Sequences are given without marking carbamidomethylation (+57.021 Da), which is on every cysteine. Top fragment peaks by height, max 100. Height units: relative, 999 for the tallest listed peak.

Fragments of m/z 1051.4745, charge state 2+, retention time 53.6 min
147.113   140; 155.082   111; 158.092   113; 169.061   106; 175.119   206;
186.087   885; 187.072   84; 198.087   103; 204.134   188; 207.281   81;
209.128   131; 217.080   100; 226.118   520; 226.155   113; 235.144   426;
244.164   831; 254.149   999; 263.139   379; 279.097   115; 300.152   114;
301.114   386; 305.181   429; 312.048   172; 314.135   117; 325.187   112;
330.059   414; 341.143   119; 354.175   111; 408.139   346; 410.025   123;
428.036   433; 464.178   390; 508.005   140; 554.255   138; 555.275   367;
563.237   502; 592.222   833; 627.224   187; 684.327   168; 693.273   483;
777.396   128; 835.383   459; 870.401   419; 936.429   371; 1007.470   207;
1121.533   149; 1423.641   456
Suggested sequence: ATVYEDPQVNDWESYTGK
Assignment confidence: 90%
Modifications: none
Chemical formula: C93H132N22O34
Precursor mass error: +3.2 ppm
Share of listed intensity explained: 35%
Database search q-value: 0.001
Ions assigned: y_1 = 147.113, b_2-18 = 155.082, y_2 = 204.134, a_3 = 244.164, b_3-18 = 254.149, y_3 = 305.181, internal PQV = 325.187, internal DPQ = 341.143, internal YED = 408.139, internal PQVND = 554.255, y_5 = 555.275, y_6 = 684.327, y_7 = 870.401, y_12 = 1423.641

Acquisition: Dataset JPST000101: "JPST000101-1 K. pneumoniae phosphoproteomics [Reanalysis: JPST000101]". Sample: Klebsiella pneumoniae. Experimental condition: extract: phosphopeptide enrichment. Protease used: trypsin. Which instrument? TripleTOF 5600.